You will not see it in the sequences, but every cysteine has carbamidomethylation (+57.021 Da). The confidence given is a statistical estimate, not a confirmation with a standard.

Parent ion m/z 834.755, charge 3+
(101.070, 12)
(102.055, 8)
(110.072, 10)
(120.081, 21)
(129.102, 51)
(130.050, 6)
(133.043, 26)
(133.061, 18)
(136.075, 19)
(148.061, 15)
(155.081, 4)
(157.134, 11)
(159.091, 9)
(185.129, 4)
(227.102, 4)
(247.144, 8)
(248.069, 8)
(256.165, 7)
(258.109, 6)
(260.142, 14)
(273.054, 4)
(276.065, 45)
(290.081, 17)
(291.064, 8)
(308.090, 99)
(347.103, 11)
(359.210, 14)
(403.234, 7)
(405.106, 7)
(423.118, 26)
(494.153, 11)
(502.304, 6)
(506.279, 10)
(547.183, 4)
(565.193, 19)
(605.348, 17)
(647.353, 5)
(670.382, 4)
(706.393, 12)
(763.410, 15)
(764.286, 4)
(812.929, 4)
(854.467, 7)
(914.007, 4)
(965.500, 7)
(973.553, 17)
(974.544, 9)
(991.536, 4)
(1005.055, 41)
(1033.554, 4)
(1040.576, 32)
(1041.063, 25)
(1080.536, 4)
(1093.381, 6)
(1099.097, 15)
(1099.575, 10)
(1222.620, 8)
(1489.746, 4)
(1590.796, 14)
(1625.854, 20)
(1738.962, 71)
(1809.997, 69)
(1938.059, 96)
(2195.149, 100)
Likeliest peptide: MKVFVTGPLPAEGRAALAQAADCE (confidence 0.99)
Modified residues: only the fixed ones | Chemical formula: C108H176N30O34S2 | Intensity explained: 75% | Backbone bonds with an ion: 14 of 23 | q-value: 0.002 | Order not fixed by the main ion series: M1-K2, P8-L9, P10-L17
Fragment assignments: 148.061 = y1, 308.090 = y2, 423.118 = y3, 494.153 = y4, 565.193 = y5, 764.286 = y7, 260.142 = b2, 359.210 = b3, 506.279 = b4, 605.348 = b5, 706.393 = b6, 763.410 = b7, 973.553 = b9, 1738.962 = b17, 1809.997 = b18, 1938.059 = b19, 1005.055 = b20^2, 1040.576 = b21^2, 2195.149 = b22, 130.050 = y1-H2O, 290.081 = y2-H2O, 405.106 = y3-H2O, 547.183 = y5-H2O, 155.081 = int. GP, 157.134 = int. AL-CO, 185.129 = int. AL, 247.144 = int. VF, 248.069 = int. DC-CO, 256.165 = int. AAL, 258.109 = int. AEG, 276.065 = int. DC, 347.103 = int. ADC, 101.070 = imm. Q, 102.055 = imm. E, 120.081 = imm. F, 133.043 = imm. C(cam)

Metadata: Material from Mus musculus was analysed. Measurement was carried out with no protease digestion. Instrument: Q Exactive.